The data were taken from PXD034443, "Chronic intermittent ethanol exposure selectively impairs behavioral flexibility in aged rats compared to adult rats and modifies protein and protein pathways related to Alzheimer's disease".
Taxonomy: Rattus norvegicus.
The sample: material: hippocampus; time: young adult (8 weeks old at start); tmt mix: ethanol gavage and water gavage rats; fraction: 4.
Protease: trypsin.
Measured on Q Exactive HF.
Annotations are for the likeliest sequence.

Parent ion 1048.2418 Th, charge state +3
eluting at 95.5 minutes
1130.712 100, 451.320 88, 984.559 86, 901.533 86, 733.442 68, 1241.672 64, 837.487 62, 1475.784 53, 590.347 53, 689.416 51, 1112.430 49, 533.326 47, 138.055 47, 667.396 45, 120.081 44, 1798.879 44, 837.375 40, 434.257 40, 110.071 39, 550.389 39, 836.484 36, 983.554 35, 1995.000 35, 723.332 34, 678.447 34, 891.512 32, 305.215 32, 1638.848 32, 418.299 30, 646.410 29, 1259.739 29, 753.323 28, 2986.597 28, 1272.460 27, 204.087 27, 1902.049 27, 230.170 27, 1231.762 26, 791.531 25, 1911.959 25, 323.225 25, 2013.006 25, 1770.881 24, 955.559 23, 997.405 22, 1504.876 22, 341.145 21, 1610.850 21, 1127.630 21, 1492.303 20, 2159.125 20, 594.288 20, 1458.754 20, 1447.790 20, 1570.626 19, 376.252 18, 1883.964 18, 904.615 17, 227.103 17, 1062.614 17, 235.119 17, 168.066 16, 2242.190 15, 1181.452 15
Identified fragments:
| m/z | ion |
|---|---|
| 451.320 | y1 |
| 550.389 | y2 |
| 678.447 | y3 |
| 791.531 | y4 |
| 904.615 | y5 |
| 1130.712 | y7 |
| 1231.762 | y8 |
| 1504.876 | y10 |
| 1902.049 | y13 |
| 2242.190 | y16 |
| 418.299 | b1 |
| 533.326 | b2 |
| 646.410 | b3 |
| 733.442 | b4 |
| 901.533 | b6 |
| 1127.630 | b8 |
| 1241.672 | b9 |
| 1475.784 | b11 |
| 1638.848 | b12 |
| 1798.879 | b13 |
| 1911.959 | b14 |
| 2013.006 | b15 |
| 1458.754 | b11-NH3 |
| 1995.000 | b15-H2O |
| 1447.790 | a11 |
| 1610.850 | a12 |
| 1770.881 | a13 |
| 1883.964 | a14 |
| 227.103 | PE internal |
| 235.119 | PH internal |
| 341.145 | PEN internal |
| 110.071 | H immonium |
| 305.215 | whole tag |
Suggested sequence: [TMTpro]-IDISPAPENPHYC[Carbamidomethyl]LTPELLQVK[TMTpro] (99%)
Formula: C130[13C]14H230N30[15N]4O41S
Calculated monoisotopic mass: 3141.7030 Da
Mass error: +0.2 ppm
Intensity explained: 53%
Cleavages seen: 17 of 21
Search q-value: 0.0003
Order taken from the database: P5-A6, P7-E8, P10-H11, P16-E17